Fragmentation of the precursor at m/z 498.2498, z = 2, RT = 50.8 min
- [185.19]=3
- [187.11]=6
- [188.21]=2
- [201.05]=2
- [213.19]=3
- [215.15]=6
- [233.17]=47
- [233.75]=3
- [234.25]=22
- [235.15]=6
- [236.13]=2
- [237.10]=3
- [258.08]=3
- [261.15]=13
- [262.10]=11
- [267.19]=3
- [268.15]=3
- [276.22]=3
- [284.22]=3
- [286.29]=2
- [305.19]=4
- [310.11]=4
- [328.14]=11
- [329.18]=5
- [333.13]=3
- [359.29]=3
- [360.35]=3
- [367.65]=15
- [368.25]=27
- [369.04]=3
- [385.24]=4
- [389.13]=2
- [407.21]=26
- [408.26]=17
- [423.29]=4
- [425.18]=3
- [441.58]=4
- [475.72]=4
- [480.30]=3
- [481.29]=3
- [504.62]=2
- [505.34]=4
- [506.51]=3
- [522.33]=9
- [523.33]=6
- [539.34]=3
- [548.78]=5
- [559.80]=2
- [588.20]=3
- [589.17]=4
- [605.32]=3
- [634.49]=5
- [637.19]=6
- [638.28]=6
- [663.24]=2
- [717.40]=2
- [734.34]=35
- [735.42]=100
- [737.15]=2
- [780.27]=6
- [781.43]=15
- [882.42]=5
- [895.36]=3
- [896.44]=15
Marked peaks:
233.17	a2
261.15	b2
368.25	y6++
408.26	b3
505.34	b4-H2O
588.20	y5
734.34	b6
735.42	y6
882.42	y7
Candidate: LFFDPNSR (prob. 0.80) / something unlisted (prob. 0.20)
Precursor neutral mass: 994.485 Da

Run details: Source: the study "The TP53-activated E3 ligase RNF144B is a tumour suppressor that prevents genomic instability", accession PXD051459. The sample derives from Mus musculus. Conditions of this sample: material: oncogene-expressing (E1A, HRas G12V) mouse embryonic fibroblasts; genotype: Rnf144b knockdown (shRNA); medium: DMEM with 10% FBS. Proteins were cut into peptides with trypsin. Instrument: Orbitrap Eclipse (fragmentation by HCD). Fragment m/z values are accurate only to about 0.5.